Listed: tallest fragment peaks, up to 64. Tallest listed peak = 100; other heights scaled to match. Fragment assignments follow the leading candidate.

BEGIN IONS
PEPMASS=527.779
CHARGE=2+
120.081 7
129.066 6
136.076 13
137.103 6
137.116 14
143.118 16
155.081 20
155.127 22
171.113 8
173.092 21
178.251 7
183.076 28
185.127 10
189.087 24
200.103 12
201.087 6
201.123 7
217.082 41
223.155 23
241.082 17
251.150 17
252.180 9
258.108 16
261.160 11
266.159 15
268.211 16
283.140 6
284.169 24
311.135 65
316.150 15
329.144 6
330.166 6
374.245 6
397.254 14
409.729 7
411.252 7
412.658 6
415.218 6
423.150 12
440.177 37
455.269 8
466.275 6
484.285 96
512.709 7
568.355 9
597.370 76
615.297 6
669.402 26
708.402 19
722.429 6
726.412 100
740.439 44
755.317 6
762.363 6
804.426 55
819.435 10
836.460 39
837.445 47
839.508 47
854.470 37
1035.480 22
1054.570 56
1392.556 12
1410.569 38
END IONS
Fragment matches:
- 155.13: y1
- 284.17: y2
- 397.25: y3
- 484.29: y4
- 597.37: y5
- 726.41: y6
- 854.47: y7
- 201.09: b2
- 329.14: b3
- 137.12: y1-H2O
- 266.16: y2-H2O
- 466.28: y4-H2O
- 708.40: y6-H2O
- 836.46: y7-H2O
- 837.45: y7-NH3
- 183.08: b2-H2O
- 311.14: b3-H2O
- 440.18: b4-H2O
- 173.09: a2
- 200.10: int. AQ
- 201.12: int. LS
- 258.11: int. QE
- 330.17: int. ELS
Candidate: EAQELSLEK[Label:13C(6)15N(2)]
Confidence in the match: 99%
PTMs: a heavy SILAC label on K9 | Species: Homo sapiens | Order not fixed by the main ion series: E1-A2

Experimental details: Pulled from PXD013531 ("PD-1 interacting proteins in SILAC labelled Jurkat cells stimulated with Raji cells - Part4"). Biological source: Homo sapiens. Sample details: strain: Jurkat T cells with heavy-labelled Raji B cells; material: PD-1-OST affinity-purified complexes from cell lysate; extract: Strep-Tactin affinity purification. Proteolysis: trypsin. Instrument of acquisition: Orbitrap Fusion Lumos. Processing: isotope clusters collapsed and converted to charge 1; other peaks left as measured.